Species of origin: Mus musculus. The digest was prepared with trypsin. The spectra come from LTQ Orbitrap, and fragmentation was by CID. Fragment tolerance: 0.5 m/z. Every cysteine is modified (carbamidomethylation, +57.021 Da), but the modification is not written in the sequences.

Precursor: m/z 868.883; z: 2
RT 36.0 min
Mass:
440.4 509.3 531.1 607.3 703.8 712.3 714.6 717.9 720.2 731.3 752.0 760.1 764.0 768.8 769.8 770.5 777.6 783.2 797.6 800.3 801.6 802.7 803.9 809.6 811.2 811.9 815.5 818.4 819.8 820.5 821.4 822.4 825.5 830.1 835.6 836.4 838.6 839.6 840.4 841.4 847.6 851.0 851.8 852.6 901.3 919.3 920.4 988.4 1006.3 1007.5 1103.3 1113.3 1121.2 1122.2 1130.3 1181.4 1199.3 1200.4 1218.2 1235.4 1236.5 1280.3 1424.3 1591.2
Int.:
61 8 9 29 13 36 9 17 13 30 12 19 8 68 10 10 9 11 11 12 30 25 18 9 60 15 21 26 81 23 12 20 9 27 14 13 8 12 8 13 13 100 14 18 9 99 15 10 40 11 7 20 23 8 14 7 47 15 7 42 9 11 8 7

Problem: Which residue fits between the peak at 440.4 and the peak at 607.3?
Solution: Spacing 166.9 -> serine (S) with phosphorylation, residue mass 167.0.

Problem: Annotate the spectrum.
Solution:
y(4)	440.4
y(5) +S(ph)	607.3
y(7) +SQ	822.4
y(8) +P	919.3
y(9) +S	1006.3
y(10) +D	1121.2
y(11) +N	1235.4
y(13)^2+ +GM	712.3
y(14)^2+ +L	768.8
b(7)	731.3
b(8) +S	818.4
b(11) +PSQ	1130.3
y(5)-H3PO4	509.3
y(8)-H2O	901.3
y(9)-H2O	988.4
y(10)-H2O	1103.3
y(11)-NH3	1218.2
b(8)-H2O	800.3
b(11)-NH3	1113.3
b(12)-H3PO4	1199.3
b(12)-NH3	1280.3
parent-H3PO4^2+	819.8
y(8) isotope	920.4
y(10) isotope	1122.2
b(12)-H3PO4 isotope	1200.4
y(11) isotope	1236.5

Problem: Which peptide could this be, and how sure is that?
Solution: AELGMNDSPSQS(ph)PPVK
Probability correct: 99%

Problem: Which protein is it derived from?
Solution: Acetyl-coenzyme A synthetase, cytoplasmic (Acss2, Q9QXG4), residues 256 to 271; the same sequence is also encoded elsewhere (other genes: 1).

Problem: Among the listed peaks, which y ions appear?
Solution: y4, y5, y7, y8, y9, y10, y11, y13 and y14.